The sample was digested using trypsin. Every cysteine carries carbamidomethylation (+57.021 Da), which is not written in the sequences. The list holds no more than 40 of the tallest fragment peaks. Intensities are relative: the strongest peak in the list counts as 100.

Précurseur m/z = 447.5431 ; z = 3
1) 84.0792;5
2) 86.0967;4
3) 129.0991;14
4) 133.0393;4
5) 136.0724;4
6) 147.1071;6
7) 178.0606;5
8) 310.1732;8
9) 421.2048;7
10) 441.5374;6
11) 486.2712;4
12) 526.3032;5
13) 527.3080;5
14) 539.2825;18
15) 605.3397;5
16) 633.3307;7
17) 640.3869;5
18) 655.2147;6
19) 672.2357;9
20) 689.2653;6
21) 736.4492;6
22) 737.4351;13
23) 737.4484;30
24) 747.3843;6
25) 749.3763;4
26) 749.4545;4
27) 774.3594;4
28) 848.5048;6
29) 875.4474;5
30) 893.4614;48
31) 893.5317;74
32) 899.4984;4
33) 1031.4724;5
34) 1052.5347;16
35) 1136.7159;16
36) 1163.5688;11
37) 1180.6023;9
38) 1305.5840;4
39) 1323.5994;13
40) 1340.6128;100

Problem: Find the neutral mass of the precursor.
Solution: A neutral mass of 1339.607 Da follows from (m/z − 1.00728) × 3.

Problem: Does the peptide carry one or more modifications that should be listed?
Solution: No reportable modification.

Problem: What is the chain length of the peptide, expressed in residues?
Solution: It has 10 residues.

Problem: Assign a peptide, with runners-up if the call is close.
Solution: CQDREITQYK
How sure: 0.99

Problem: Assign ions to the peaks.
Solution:
L/I immonium	86.10
y2+	310.17
y3-NH3+	421.20
p-H2O+++	441.54
y4+	539.28
b5-NH3+	672.24
b5+	689.27
b8+	1031.47
y8+	1052.53
y9-NH3+	1163.57
y9+	1180.60

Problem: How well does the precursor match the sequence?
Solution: The mass error is -8.6 ppm, as the calculated m/z is 447.5470.

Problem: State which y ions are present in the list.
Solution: y2, y4, y8 and y9.

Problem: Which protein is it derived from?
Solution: YifB family Mg chelatase-like AAA ATPase (RGC53_02545, A0AAW8XEB4, Helicobacter pylori), residues 372 to 381 (other genes whose proteins hold it: 33).

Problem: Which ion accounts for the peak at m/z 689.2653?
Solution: The peak at m/z 689.2653 comes from b5+, that is, the first 5 residues (CQDRE), charge 1+.